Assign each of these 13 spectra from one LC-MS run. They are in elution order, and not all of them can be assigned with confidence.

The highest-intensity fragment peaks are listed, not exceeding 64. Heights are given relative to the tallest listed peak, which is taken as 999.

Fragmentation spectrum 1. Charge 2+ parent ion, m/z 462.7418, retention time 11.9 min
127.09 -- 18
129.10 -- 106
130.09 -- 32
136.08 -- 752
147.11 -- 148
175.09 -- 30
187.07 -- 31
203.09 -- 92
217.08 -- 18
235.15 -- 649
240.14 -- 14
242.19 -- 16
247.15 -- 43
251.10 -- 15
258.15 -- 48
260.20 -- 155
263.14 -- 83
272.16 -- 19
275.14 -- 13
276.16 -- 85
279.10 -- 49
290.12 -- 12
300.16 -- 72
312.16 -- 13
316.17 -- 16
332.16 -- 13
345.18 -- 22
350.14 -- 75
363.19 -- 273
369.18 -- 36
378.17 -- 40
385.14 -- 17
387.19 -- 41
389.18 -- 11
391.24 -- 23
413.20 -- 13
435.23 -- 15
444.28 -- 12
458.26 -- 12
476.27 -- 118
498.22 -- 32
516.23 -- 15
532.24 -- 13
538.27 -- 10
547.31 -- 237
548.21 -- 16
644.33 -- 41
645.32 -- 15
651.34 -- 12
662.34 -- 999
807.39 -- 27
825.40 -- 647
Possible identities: {"VYDALSEK": "confident"}
Modifications: none
Molecular formula: C41H65N9O15
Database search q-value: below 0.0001
Source protein: L-glutamate gamma-semialdehyde dehydrogenase (DEACI_1914, A0A8S0X513)
Residues: 332-339
Order taken from the database: none
Marked peaks:
147.11: y1
276.16: y2
363.19: y3
476.27: y4
547.31: y5
662.34: y6
825.40: y7
413.20: y7++
263.14: b2
378.17: b3
129.10: y1-H2O
130.09: y1-NH3
258.15: y2-H2O
345.18: y3-H2O
458.26: y4-H2O
644.33: y6-H2O
645.32: y6-NH3
807.39: y7-H2O
235.15: a2
187.07: DA internal
217.08: SE internal
251.10: YD-CO internal
272.16: ALS internal
279.10: YD internal
300.16: DAL internal
350.14: YDA internal
387.19: DALS internal
136.08: Y immonium

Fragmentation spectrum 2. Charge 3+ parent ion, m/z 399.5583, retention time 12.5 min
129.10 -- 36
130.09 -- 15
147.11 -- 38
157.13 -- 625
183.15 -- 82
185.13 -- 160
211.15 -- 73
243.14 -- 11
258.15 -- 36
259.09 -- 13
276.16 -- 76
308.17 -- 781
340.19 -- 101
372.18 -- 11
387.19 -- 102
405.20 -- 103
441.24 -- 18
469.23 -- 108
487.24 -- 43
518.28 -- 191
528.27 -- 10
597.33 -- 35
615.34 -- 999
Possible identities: {"DRFVIPNAHK": "tentative"}
Marked peaks:
147.11: y1
129.10: y1-H2O
130.09: y1-NH3

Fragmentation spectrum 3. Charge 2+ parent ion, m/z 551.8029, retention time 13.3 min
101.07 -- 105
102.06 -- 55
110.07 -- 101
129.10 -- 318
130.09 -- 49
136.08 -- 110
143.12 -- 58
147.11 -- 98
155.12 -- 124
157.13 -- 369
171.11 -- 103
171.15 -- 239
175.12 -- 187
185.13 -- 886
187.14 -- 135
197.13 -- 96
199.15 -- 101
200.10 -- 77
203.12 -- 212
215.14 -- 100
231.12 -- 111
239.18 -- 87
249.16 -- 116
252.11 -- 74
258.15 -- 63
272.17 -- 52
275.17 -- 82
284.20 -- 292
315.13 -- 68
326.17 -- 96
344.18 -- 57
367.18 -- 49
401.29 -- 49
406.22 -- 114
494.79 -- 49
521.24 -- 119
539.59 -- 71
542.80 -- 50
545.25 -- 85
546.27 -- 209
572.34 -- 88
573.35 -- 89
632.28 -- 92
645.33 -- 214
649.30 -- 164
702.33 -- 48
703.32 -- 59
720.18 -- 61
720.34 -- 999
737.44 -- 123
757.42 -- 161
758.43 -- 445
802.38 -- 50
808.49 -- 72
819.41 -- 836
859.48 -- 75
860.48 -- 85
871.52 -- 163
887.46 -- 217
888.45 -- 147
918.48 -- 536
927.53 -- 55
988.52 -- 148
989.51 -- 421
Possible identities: {"IAVVAQDMQK": "confident"}
Modifications: none
Molecular formula: C47H83N13O15S
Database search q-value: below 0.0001
Source protein: NADH oxidase (DEACI_0915, A0A8S0VW01)
Residues: 597-606
Order taken from the database: none
Marked peaks:
147.11: y1
275.17: y2
406.22: y3
521.24: y4
649.30: y5
720.34: y6
819.41: y7
918.48: y8
989.51: y9
185.13: b2
284.20: b3
129.10: y1-H2O
130.09: y1-NH3
258.15: y2-NH3
632.28: y5-NH3
702.33: y6-H2O
802.38: y7-NH3
157.13: a2
143.12: AV-CO internal
171.11: AV internal
171.15: VV-CO internal
199.15: VV internal
200.10: AQ internal
315.13: AQD internal
101.07: Q immonium
Probable second peptide in the scan: ITELVQEGGR (2+, m/z 551.30): y1 175.12, b2 215.14, b3 344.18, y5 546.27, y6 645.33, y8 887.46, y9 988.52

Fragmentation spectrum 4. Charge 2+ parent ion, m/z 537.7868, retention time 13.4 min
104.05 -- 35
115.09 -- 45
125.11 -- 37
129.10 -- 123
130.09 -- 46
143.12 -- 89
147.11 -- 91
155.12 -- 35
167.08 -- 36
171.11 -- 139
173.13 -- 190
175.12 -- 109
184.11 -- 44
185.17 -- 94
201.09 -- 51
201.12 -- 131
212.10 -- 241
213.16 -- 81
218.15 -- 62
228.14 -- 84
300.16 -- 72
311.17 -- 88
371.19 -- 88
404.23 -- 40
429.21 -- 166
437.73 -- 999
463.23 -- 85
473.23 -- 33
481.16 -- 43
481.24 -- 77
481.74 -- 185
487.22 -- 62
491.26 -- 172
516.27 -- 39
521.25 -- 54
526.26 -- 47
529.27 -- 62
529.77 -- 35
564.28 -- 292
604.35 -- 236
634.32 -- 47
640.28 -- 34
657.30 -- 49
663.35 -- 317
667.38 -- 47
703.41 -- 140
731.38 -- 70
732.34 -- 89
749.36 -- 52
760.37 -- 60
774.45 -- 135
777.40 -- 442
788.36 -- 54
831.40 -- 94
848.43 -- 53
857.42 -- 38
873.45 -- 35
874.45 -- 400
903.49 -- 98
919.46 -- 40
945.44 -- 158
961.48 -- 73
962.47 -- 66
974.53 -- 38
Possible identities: {"LSPNVTNMAK": "confident"}
Modifications: none
Molecular formula: C45H79N13O15S
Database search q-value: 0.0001
Source protein: Dihydroorotate dehydrogenase B (NAD(+)), catalytic subunit (DEACI_1593, A0A8S0X4N5)
Residues: 167-176
Order taken from the database: N7-M8
Marked peaks:
147.11: y1
218.15: y2
463.23: y4
564.28: y5
663.35: y6
777.40: y7
874.45: y8
437.73: y8++
961.48: y9
481.24: y9++
201.12: b2
857.42: b8
129.10: y1-H2O
130.09: y1-NH3
760.37: y7-NH3
429.21: y8-NH3++
173.13: a2
529.27: parent-NH3++
184.11: PN-CO internal
212.10: PN internal
311.17: PNV internal
526.26: PNVTN internal
657.30: PNVTNM internal
104.05: M immonium

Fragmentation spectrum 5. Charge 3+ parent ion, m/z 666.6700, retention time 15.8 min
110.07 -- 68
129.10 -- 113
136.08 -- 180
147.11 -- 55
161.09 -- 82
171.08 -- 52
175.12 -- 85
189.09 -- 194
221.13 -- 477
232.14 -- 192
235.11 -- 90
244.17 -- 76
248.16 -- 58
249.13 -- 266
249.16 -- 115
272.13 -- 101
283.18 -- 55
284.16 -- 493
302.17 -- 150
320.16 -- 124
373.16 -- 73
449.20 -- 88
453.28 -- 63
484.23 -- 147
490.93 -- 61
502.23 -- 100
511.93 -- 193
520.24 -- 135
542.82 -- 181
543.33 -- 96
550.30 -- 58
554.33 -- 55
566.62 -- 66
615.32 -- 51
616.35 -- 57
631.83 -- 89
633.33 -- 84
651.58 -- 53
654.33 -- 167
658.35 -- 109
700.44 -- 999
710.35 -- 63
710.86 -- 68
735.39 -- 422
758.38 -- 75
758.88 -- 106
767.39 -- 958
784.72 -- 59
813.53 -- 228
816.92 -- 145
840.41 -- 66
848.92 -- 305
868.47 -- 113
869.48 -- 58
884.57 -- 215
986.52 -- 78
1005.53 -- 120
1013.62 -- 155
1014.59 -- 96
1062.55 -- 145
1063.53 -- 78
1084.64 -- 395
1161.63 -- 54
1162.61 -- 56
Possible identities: {"STIYPQM(ox)VGHTIAVHDGR": "confident"}
Modifications: oxidation on M7
Molecular formula: C86H136N26O27S
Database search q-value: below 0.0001
Source protein: Small ribosomal subunit protein uS19 (rpsS, A0A8S0Y1Z7)
Residues: 38-55
Order taken from the database: S1-T2, P5-M7, T11-I12, A13-V14, H15-D16
Marked peaks:
175.12: y1
232.14: y2
484.23: y4
654.33: y6
868.47: y8
1005.53: y9
1062.55: y10
1161.63: y11
767.39: y14++
848.92: y15++
189.09: b2
302.17: b3
710.35: y13-NH3++
735.39: y14-CH4SO++
758.38: y14-H2O++
758.88: y14-NH3++
840.41: y15-NH3++
171.08: b2-H2O
284.16: b3-H2O
161.09: a2
373.16: PQM(ox) internal
110.07: H immonium
136.08: Y immonium
710.86: y13-NH3++ isotope
Probable second peptide in the scan: TFAEALPGKVATK (2+, m/z 666.88): y1 147.11, y2 248.16, b2 249.13, b3 320.16, b4 449.20, b5 520.24, b6 633.33, y7 700.44, y8 813.53, y9 884.57, y11 1084.64

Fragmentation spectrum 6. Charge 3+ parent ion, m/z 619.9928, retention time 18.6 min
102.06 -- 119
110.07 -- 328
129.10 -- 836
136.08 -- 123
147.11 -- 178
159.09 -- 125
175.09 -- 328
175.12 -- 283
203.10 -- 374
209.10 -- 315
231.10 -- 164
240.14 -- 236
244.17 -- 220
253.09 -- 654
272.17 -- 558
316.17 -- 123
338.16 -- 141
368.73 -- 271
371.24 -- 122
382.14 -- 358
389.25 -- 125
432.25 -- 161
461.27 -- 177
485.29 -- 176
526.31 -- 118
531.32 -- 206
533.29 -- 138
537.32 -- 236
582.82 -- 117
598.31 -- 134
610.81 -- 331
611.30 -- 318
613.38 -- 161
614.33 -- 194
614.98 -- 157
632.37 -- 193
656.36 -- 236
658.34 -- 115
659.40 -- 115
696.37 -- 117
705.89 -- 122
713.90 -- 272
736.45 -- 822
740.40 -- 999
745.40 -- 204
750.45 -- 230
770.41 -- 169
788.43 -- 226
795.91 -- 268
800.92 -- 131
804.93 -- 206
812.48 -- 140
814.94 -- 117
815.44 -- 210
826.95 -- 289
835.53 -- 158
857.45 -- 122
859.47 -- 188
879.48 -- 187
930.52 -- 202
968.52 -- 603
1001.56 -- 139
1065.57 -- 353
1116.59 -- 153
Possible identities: {"EKAQESALAAAEQAAKGGK": "fairly confident"}
Modifications: none
Molecular formula: C77H132N24O29
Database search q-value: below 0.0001
Source protein: Methylenetetrahydrofolate reductase (DEACI_0514, A0A8S0X389)
Residues: 29-47
Order taken from the database: E1-K2, A3-L8, K16-G18
Marked peaks:
147.11: y1
389.25: y4
531.32: y6
659.40: y7
788.43: y8
859.47: y9
930.52: y10
800.92: y17++
857.45: b8
129.10: y1-H2O
240.14: b2-H2O
102.06: a1
614.33: parent-NH3+++
Probable second peptide in the scan: DHEPAFVWEHKNPVR (3+, m/z 620.97): y1 175.12, b2 253.09, y3 371.24, b3 382.14, y4 485.29, y6 750.45, y7 879.48, y8 1065.57

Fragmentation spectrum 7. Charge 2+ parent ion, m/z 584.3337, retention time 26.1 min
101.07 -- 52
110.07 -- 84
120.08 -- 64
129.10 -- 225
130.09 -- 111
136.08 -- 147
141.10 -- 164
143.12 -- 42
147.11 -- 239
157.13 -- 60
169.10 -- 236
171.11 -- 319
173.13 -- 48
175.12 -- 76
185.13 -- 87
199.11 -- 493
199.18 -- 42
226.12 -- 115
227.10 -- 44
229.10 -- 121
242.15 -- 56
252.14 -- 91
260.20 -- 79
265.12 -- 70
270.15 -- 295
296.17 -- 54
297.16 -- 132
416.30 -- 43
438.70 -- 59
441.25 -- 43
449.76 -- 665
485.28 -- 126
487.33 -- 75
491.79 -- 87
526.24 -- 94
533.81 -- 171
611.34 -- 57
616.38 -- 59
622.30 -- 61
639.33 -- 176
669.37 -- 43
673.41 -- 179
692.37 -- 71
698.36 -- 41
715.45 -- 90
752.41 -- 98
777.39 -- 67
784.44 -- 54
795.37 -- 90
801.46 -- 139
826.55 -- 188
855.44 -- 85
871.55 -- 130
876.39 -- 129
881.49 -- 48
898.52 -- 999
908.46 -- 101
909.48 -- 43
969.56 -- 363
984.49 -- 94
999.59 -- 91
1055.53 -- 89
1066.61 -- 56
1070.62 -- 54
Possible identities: {"TPAPQWNLIK": "confident"}
Modifications: none
Molecular formula: C55H86N14O14
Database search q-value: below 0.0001
Source protein: Cobalamin (Vitamin B12)-binding domain protein (DEACI_2404, A0A8S0XBX1)
Residues: 151-160
Order taken from the database: N7-L8
Marked peaks:
147.11: y1
260.20: y2
487.33: y4
673.41: y5
801.46: y6
898.52: y7
449.76: y7++
969.56: y8
485.28: y8++
1066.61: y9
533.81: y9++
199.11: b2
270.15: b3
908.46: b8
129.10: y1-H2O
130.09: y1-NH3
784.44: y6-NH3
881.49: y7-NH3
441.25: y7-NH3++
252.14: b3-H2O
171.11: a2
242.15: a3
141.10: PA-CO internal
169.10: PA internal
226.12: PQ internal
297.16: APQ internal
526.24: PQWN internal
639.33: PQWNL internal
752.41: PQWNLI internal
101.07: Q immonium

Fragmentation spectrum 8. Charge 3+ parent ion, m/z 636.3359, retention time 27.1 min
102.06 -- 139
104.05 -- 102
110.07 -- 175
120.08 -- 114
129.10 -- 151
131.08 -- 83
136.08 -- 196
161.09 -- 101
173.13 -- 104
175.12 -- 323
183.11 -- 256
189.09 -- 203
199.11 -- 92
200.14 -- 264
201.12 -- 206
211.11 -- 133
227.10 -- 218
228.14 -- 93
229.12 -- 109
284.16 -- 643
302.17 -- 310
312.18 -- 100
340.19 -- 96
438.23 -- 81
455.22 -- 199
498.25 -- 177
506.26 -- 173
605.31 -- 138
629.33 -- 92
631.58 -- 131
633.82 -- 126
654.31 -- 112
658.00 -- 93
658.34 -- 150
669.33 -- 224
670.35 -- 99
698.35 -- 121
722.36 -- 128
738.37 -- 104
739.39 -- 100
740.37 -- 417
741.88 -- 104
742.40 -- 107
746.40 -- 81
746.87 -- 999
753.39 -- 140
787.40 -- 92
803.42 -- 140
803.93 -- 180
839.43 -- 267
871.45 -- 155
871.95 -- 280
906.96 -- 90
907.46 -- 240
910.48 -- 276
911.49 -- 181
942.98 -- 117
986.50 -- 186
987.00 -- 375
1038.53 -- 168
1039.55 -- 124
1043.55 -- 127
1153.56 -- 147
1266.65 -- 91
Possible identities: {"TSILPELDQAVAYGHHR": "confident"}
Modifications: none
Molecular formula: C84H131N25O26
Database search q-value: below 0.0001
Source protein: Cobalt-precorrin-5B C(1)-methyltransferase (cbiD, A0A8S0WZD1)
Residues: 233-249
Order taken from the database: T1-S2, G14-H15
Marked peaks:
175.12: y1
312.18: y2
506.26: y4
669.33: y5
740.37: y6
839.43: y7
910.48: y8
1038.53: y9
1153.56: y10
1266.65: y11
633.82: y11++
698.35: y12++
746.87: y13++
803.42: y14++
189.09: b2
302.17: b3
738.37: y13-NH3++
284.16: b3-H2O
161.09: a2
173.13: SI-CO internal
183.11: SI-H2O internal
199.11: PE-CO internal
201.12: SI internal
227.10: PE internal
229.12: LD internal
340.19: LPE internal
455.22: PELD internal
654.31: PELDQA internal
102.06: E immonium
110.07: H immonium
136.08: Y immonium
803.93: y14++ isotope

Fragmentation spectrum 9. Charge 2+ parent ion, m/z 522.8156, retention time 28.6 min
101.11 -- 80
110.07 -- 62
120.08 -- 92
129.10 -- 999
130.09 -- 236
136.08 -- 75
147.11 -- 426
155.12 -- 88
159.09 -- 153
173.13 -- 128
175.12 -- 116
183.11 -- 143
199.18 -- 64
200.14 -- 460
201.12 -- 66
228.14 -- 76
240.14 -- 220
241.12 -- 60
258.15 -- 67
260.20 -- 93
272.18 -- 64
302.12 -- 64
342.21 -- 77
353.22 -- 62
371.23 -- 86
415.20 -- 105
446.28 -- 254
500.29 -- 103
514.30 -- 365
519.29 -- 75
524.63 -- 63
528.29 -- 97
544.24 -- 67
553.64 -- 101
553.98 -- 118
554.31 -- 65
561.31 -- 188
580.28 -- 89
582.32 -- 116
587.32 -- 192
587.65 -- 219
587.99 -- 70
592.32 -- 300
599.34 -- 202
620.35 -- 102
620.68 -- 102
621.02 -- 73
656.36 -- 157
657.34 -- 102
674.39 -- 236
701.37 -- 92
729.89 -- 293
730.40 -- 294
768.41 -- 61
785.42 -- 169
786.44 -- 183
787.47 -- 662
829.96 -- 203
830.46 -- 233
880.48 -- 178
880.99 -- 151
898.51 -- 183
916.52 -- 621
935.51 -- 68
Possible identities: {"KELIDWLK": "fairly confident"}
Modifications: none
Molecular formula: C50H81N11O13
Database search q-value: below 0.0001
Source protein: 8-amino-7-oxononanoate synthase (DEACI_1361, A0A8S0W2I6)
Residues: 257-264
Order taken from the database: none
Marked peaks:
147.11: y1
260.20: y2
446.28: y3
561.31: y4
674.39: y5
787.47: y6
916.52: y7
258.15: b2
371.23: b3
599.34: b5
785.42: b6
898.51: b7
129.10: y1-H2O
130.09: y1-NH3
656.36: y5-H2O
240.14: b2-H2O
241.12: b2-NH3
353.22: b3-H2O
582.32: b5-NH3
768.41: b6-NH3
880.48: b7-H2O
101.11: a1
514.30: parent-NH3++
302.12: DW internal
342.21: LID internal
415.20: IDW internal
528.29: LIDW internal
159.09: W immonium

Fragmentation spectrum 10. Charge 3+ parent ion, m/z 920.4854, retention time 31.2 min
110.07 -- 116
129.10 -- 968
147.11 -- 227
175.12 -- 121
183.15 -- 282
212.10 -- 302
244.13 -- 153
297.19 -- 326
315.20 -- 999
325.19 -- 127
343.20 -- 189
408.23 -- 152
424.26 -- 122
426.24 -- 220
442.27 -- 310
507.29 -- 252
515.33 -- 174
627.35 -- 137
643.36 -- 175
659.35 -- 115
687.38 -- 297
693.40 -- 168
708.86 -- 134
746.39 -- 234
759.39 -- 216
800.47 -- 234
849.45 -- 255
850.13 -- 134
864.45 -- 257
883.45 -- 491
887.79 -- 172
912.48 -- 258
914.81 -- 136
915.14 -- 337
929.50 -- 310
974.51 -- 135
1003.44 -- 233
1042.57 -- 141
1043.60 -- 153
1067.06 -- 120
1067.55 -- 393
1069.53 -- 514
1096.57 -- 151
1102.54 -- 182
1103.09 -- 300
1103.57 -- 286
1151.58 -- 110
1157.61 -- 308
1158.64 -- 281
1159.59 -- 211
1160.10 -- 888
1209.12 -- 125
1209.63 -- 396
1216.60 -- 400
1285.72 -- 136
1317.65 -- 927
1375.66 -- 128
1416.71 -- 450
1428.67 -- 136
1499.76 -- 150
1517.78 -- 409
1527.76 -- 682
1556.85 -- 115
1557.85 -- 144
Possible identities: {"VDKVNAGENYIGDVKDIELGDLVQR": "confident"}
Modifications: none
Molecular formula: C119H195N33O42
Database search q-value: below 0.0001
Source protein: UDP-N-acetyl-D-glucosamine 6-dehydrogenase (DEACI_0263, A0A8S0XUQ6)
Residues: 62-86
Order taken from the database: V1-K3, G7-I11, G12-D13, G20-D21, L22-Q24
Marked peaks:
175.12: y1
515.33: y4
687.38: y6
800.47: y7
929.50: y8
1042.57: y9
1157.61: y10
1285.72: y11
643.36: y11++
1556.85: y14
1067.06: y19++
1102.54: y20++
1159.59: y21++
1209.12: y22++
343.20: b3
442.27: b4
627.35: b6
1375.66: b13
912.48: y8-NH3
325.19: b3-H2O
424.26: b4-H2O
315.20: a3
914.81: parent-NH3+++
915.14: parent-NH3+++ isotope
1557.85: y14 isotope

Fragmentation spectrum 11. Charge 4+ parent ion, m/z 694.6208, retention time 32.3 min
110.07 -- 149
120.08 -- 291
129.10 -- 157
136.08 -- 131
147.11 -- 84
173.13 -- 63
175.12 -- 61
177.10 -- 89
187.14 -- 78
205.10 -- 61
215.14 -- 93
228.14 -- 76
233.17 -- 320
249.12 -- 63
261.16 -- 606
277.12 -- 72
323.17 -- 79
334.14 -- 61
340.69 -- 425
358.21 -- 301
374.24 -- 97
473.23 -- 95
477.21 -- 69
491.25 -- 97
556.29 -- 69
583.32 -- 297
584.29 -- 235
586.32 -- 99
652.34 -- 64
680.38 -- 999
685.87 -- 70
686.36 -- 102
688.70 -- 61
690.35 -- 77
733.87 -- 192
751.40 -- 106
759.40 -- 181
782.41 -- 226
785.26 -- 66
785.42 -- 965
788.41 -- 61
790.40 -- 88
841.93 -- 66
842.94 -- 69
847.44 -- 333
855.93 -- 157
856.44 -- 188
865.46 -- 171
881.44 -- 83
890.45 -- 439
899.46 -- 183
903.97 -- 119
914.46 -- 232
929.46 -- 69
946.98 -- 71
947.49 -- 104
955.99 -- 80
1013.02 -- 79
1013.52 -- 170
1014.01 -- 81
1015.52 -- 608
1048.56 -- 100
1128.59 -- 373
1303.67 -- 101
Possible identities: {"GFELHPIGTIHTPYFSLNAPPQPNK": "confident"}
Modifications: none
Molecular formula: C130H191N33O35
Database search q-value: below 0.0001
Source protein: Uncharacterized domain UPF0066, YaeB-like domain (DEACI_1298, A0A8S0Y2D2)
Residues: 2-26
Order taken from the database: G1-F2, L4-H5, P6-T12, P13-Y14, P21-Q22, P23-N24
Marked peaks:
147.11: y1
358.21: y3
583.32: y5
680.38: y6
340.69: y6++
751.40: y7
865.46: y8
205.10: b2
334.14: b3
584.29: b5
1303.67: b12
652.34: b12++
782.41: b14++
855.93: b15++
899.46: b16++
955.99: b17++
1013.02: b18++
129.10: y1-H2O
903.97: y16-NH3++
890.45: b16-H2O++
946.98: b17-H2O++
177.10: a2
556.29: a5
690.35: parent-NH3++++
187.14: TI-CO internal
215.14: TI internal
228.14: LN internal
249.12: FE-CO internal
277.12: FE internal
323.17: PPQ internal
110.07: H immonium
120.08: F immonium
136.08: Y immonium
947.49: b17-H2O++ isotope
1013.52: b18++ isotope

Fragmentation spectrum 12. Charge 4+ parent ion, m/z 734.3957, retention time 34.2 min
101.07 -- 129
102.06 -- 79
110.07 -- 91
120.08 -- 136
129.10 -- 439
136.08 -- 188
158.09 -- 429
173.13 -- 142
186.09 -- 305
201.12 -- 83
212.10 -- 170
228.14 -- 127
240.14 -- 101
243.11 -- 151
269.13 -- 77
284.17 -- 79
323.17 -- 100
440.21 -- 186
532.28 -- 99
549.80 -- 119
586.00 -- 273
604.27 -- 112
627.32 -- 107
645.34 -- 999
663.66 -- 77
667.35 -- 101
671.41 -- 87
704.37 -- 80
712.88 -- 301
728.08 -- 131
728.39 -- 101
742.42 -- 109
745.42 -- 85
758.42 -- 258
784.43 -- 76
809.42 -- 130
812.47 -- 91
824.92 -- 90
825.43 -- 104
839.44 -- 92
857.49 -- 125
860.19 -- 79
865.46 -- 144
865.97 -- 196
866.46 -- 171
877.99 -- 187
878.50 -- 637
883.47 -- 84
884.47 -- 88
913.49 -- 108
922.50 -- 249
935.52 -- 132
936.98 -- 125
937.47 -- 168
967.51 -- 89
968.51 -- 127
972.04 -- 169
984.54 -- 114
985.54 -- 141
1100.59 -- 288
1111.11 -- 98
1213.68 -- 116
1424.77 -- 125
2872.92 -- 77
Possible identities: {"NATVDKLLNEAVQNPNLDQVIPTYHK": "fairly confident"}
Modifications: none
Molecular formula: C129H208N36O42
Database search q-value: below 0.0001
Source protein: Periplasmic oligopeptide-binding protein (DEACI_1014, A0A8S0WWL1)
Residues: 488-513
Order taken from the database: N1-A2, T3-L7, L8-E10, V12-N14, P15-N16, P22-Y24, H25-K26
Marked peaks:
284.17: y2
645.34: y5
323.17: y5++
758.42: y6
857.49: y7
985.54: y8
1100.59: y9
1213.68: y10
1424.77: y12
712.88: y12++
883.47: y15++
186.09: b2
742.42: b7
549.80: b10++
129.10: y1-H2O
627.32: y5-H2O
968.51: y8-NH3
704.37: y12-NH3++
824.92: y14-H2O++
825.43: y14-NH3++
269.13: b3-H2O
158.09: a2
173.13: TV-CO internal
201.12: TV internal
212.10: NP internal
228.14: LN internal
243.11: QN internal
440.21: PNLD internal
667.35: PNLDQV internal
101.07: Q immonium
102.06: E immonium
110.07: H immonium
136.08: Y immonium

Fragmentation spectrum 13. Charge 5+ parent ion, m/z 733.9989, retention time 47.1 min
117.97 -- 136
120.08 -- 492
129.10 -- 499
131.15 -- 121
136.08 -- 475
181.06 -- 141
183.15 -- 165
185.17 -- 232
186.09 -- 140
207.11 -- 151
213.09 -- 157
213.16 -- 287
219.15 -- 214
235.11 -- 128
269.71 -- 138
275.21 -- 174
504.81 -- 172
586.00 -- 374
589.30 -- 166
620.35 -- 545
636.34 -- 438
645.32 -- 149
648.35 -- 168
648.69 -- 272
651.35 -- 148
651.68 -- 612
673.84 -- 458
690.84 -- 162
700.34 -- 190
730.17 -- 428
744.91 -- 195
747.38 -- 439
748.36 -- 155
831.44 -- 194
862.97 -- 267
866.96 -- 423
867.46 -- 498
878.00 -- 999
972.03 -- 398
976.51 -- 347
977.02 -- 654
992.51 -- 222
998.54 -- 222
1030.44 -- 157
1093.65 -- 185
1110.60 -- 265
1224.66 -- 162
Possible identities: {"VILPM(ox)HYKPDEAVTLPIAGVDDFLQHFTQVKK": "tentative"}
Marked peaks:
275.21: y2
831.44: y14++
866.96: y15++
972.03: y17++
648.35: y17+++
213.16: b2
998.54: b8
129.10: y1-H2O
185.17: a2
120.08: F immonium
136.08: Y immonium
648.69: y17+++ isotope
867.46: y15++ isotope

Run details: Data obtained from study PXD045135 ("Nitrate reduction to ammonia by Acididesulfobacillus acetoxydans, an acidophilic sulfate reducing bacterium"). The sample under study is from Acididesulfobacillus acetoxydans. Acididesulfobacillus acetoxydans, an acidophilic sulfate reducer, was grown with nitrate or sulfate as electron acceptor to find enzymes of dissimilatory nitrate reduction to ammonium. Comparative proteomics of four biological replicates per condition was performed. Sample details: strain: DSM 29876; material: cells; medium: anoxic basal medium with glycerol and yeast extract; time: mid-exponential phase; treatment: nitrate as electron acceptor (20 mM nitrate). Digestion protease: trypsin. The mass spectrometer used was Orbitrap Exploris 480, with HCD as the fragmentation method.